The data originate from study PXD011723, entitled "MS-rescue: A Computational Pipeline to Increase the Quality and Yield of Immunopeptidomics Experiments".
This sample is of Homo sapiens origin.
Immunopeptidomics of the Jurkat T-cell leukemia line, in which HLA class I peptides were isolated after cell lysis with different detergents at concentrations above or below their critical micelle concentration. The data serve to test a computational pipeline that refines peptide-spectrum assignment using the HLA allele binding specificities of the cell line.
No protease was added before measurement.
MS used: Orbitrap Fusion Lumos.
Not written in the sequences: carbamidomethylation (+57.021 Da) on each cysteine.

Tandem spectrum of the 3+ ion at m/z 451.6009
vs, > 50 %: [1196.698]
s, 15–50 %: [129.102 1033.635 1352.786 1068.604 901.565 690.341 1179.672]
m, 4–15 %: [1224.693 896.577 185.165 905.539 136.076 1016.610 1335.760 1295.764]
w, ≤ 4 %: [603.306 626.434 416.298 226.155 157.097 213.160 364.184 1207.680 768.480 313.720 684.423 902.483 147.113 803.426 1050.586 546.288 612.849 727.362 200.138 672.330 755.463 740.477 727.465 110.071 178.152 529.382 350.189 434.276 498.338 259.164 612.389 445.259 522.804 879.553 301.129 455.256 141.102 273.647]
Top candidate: GVYHRNPLIRK - 0.99
PTMs: none; Chemical formula: C61H101N21O14; Monoisotopic mass: 1351.7837 Da; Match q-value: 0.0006; From protein: TOG array regulator of axonemal microtubules protein 2 (TOGARAM2, Q6ZUX3); Location: 616-626; Organism: Homo sapiens; Residues whose order the peaks leave open: none
Identified fragments:
imm(H)	110.071
a2	129.102
imm(Y)	136.076
y1	147.113
b2	157.097
y3-NH3^2+	200.138
int. YH	301.129
y5^2+	313.720
b6^2+	364.184
y3	416.298
y4	529.382
y5	626.434
b6	727.362
y6	740.477
y7-NH3	879.553
y7	896.577
y8-NH3	1016.610
y8	1033.635
b9	1050.586
y9-NH3	1179.672
y9	1196.698
y10	1295.764
p	1352.786